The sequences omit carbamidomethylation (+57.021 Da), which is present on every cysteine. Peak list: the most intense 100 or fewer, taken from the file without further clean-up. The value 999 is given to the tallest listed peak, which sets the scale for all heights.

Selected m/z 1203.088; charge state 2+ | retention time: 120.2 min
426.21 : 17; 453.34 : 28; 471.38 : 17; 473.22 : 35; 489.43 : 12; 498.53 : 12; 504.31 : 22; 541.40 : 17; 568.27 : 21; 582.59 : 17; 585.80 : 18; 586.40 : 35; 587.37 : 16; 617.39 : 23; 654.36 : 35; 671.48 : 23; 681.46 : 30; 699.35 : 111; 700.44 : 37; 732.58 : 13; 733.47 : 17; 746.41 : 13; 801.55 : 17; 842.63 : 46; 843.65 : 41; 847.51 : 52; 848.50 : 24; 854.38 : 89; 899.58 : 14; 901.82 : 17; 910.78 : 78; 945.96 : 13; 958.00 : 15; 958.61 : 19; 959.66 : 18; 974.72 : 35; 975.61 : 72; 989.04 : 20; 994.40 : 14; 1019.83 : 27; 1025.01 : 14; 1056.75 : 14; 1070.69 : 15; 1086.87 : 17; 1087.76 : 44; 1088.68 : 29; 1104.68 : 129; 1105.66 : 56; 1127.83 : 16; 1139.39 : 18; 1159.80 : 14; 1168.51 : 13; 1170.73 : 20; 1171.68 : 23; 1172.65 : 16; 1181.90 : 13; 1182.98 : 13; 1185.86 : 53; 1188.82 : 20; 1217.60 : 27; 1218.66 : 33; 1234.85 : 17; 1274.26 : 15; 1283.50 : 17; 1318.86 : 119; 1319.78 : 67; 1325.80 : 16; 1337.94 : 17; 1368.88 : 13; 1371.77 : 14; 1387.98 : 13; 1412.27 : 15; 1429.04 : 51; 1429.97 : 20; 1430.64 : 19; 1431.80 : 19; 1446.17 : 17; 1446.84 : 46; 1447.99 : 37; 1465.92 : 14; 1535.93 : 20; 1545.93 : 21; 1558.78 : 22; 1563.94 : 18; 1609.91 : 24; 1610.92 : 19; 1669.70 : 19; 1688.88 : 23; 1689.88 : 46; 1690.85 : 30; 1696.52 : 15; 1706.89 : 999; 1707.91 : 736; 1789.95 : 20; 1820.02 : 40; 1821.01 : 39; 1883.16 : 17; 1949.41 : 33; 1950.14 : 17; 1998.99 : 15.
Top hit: LDEVEIPYQTLEQDDIESIR
Reliability: 0.99
Next best: none close
Elemental formula: C104H165N25O40
From protein: Uncharacterized protein (NWMN_1324, A0A0H3KGE4)
Organism: Staphylococcus aureus
Ion assignments: 1706.89 y14, 1707.91 y14 isotope, 1104.68 y9, 1318.86 y11, 699.35 b6, 854.38 y14(2+), 910.78 y15(2+), 975.61 y8, 1319.78 y11 isotope, 1105.66 y9 isotope, 847.51 y7, 1689.88 y14-17, 1446.84 y12, 1087.76 b9, 1820.02 y15, 1821.01 y15 isotope, 700.44 b6 isotope, 1447.99 y12 isotope, 586.40 b5, 1690.85 y14-17 isotope, 681.46 b6-18, 1088.68 b9 isotope, 1217.60 y10, 1609.91 y13, 848.50 y7 isotope, 671.48 a6, 1171.68 b10-17, 1688.88 y14-18, 617.39 y5, 504.31 y4, 1558.78 b13, 568.27 b5-18, 1188.82 b10, 1170.73 b10-18, 1610.92 y13 isotope, 587.37 b5 isotope, 1172.65 b10-17 isotope

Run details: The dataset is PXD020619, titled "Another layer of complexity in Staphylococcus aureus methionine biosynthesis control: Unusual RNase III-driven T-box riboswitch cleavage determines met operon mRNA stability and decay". The sample comes from Staphylococcus aureus subsp. aureus str. Newman. Conditions of this sample: strain: Newman; material: cells; medium: chemically defined medium without methionine; treatment: methionine addition after methionine deprivation; dose: 10 mM methionine; time: 240 min after methionine addition; method: Orbitrap Elite, label-free. The proteins were cleaved with trypsin. Fragmentation: CID. Fragments were measured at unit resolution, so match them within 0.5 m/z.